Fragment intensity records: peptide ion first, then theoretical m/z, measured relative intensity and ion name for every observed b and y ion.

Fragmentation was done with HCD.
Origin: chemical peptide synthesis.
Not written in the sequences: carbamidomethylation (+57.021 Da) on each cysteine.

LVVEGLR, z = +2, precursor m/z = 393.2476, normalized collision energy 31
175.119	13	y1
213.160	21	b2
345.224	19	y3
474.267	26	y4
573.336	100	y5
672.404	17	y6

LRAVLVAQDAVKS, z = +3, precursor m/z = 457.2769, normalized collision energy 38
106.050	4	y1
202.629	1	y4^2
220.653	1	b4^2
234.145	41	y2
260.142	1	y5^2
270.192	6	b2
277.195	1	b5^2
324.172	1	y6^2
326.729	1	b6^2
333.213	8	y3
341.230	10	b3
404.250	8	y4
440.298	47	b4
515.301	1	y10^2
519.277	12	y5
553.382	100	b5
647.336	4	y6
652.450	39	b6
718.373	6	y7
723.488	10	b7
851.546	1	b8
966.573	2	b9
1037.610	1	b10

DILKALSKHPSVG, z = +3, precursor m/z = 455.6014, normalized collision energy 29
175.108	35	y2
229.118	47	b2
262.140	3	y3
342.202	14	b3
359.193	39	y4
371.229	1	b7^2
448.253	8	y9^2
470.297	3	b4
496.251	6	y5
503.806	36	b9^2
512.301	26	y10^2
541.334	12	b5
552.332	7	b10^2
568.843	100	y11^2
595.848	87	b11^2
624.346	6	y6
645.382	10	b12^2
654.419	5	b6
711.378	13	y7
741.451	2	b7
824.462	4	y8
869.545	5	b8
895.500	17	y9
1006.604	2	b9

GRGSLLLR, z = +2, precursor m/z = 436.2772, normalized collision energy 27
175.119	100	y1
214.130	19	b2
271.151	2	b3
288.203	13	y2
292.679	3	b6^2
349.221	1	b7^2
358.183	3	b4
401.287	13	y3
471.267	16	b5
514.371	10	y4
584.352	79	b6
601.403	14	y5
658.425	89	y6
697.436	80	b7

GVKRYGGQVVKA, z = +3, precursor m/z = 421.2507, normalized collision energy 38
157.097	39	b2
208.647	1	y4^2
218.150	100	y2
221.150	5	b4^2
302.682	2	b5^2
317.218	13	y3
331.193	3	b6^2
359.703	7	b7^2
416.287	4	y4
423.733	67	b8^2
441.293	11	b4
473.267	19	b9^2
489.280	1	y9^2
522.801	1	b10^2
553.327	5	y10^2
604.357	4	b5
661.378	10	b6
718.399	16	b7
846.458	72	b8
945.526	19	b9
1044.595	1	b10

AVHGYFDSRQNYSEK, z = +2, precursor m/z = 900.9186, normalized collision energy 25
308.172	40	b3
363.187	15	y3
528.257	10	b5
763.345	15	b13^2
790.352	26	b7
815.866	100	y13^2
827.866	41	b14^2
1011.485	34	y8
1126.512	12	y9
1273.581	13	y10
1493.666	42	y12

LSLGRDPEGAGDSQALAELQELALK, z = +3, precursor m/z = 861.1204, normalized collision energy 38
147.113	74	y1
201.123	61	b2
260.197	69	y2
331.234	92	y3
434.730	2	b8^2
444.318	77	y4
463.241	7	b9^2
498.759	11	b10^2
527.330	31	b5
573.361	45	y5
584.783	27	b12^2
628.299	24	b13^2
642.357	100	b6
692.329	14	b14^2
701.419	38	y6
727.847	24	b15^2
739.410	8	b7
784.389	3	b16^2
814.503	46	y7
868.452	73	b8
884.429	8	b18^2
925.474	37	b9
943.546	44	y8
970.502	5	y19^2
996.511	50	b10
1014.583	75	y9
1053.532	25	b11
1127.667	34	y10
1168.559	69	b12
1198.704	22	y11
1255.591	26	b13
1383.650	8	b14
1454.687	13	b15

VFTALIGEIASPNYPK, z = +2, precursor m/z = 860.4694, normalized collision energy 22
147.113	1	y1
244.166	54	y2
247.144	7	b2
348.192	7	b3
407.229	5	y3
419.229	12	b4
521.272	1	y4
532.313	51	b5
594.817	1	y11^2
618.325	41	y5
645.397	42	b6
651.359	2	y12^2
686.877	1	y13^2
702.419	8	b7
705.357	78	y6
737.401	4	y14^2
776.394	42	y7
810.935	1	y15^2
831.461	19	b8
889.478	21	y8
944.545	16	b9
1015.582	22	b10
1018.520	17	y9
1075.542	100	y10
1102.614	8	b11
1188.626	36	y11
1301.710	9	y12
1313.710	1	b13
1372.747	3	y13
1473.795	4	y14
1476.773	11	b14

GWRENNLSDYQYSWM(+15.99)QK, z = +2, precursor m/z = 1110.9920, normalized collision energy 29
275.171	33	y2
422.207	37	y3
608.286	20	y4
695.318	36	y5
757.338	15	b6
858.381	27	y6
870.422	31	b7
957.454	22	b8
1072.481	100	b9
1149.503	42	y8
1235.544	26	b10
1351.562	13	y10
1363.603	42	b11
1526.666	47	b12
1613.698	39	b13
1799.777	51	b14

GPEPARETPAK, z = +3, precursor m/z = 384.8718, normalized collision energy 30
147.113	30	y1
155.081	36	b2
218.150	5	y2
284.124	7	b3
304.661	3	b6^2
315.203	14	y3
351.201	1	y6^2
369.182	1	b7^2
386.719	3	y7^2
416.250	3	y4
419.706	1	b8^2
435.246	100	y8^2
499.767	22	y9^2
701.394	1	y6
772.431	5	y7
838.405	1	b8
869.484	4	y8

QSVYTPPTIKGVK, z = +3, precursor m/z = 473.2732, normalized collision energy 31
147.113	6	y1
216.098	4	b2
246.181	1	y2
303.203	5	y3
315.166	3	b3
371.745	13	y7^2
420.271	100	y8^2
431.298	5	y4
470.795	13	y9^2
478.230	2	b4
544.382	4	y5
552.327	1	y10^2
579.277	2	b5
636.353	1	b12^2
742.482	51	y7
839.535	25	y8
940.583	3	y9
1103.646	1	y10

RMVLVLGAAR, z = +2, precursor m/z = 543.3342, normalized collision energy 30
175.119	100	y1
385.241	23	b7^2
487.299	9	y5
586.367	10	y6
599.370	14	b5
699.451	12	y7
712.454	12	b6
769.475	15	b7
798.520	27	y8
840.512	11	b8
911.549	58	b9
929.560	79	y9

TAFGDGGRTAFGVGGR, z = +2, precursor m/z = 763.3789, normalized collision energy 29
173.092	8	b2
175.119	9	y1
289.162	6	y3
388.230	2	y4
445.252	7	y5
489.267	2	y10^2
492.209	3	b5
517.778	100	y11^2
575.292	3	y12^2
592.320	5	y6
663.357	7	y7
677.337	4	y14^2
712.855	3	y15^2
762.353	4	b8
1081.506	3	b11
1138.528	5	b12
1237.596	7	b13
1351.639	4	b15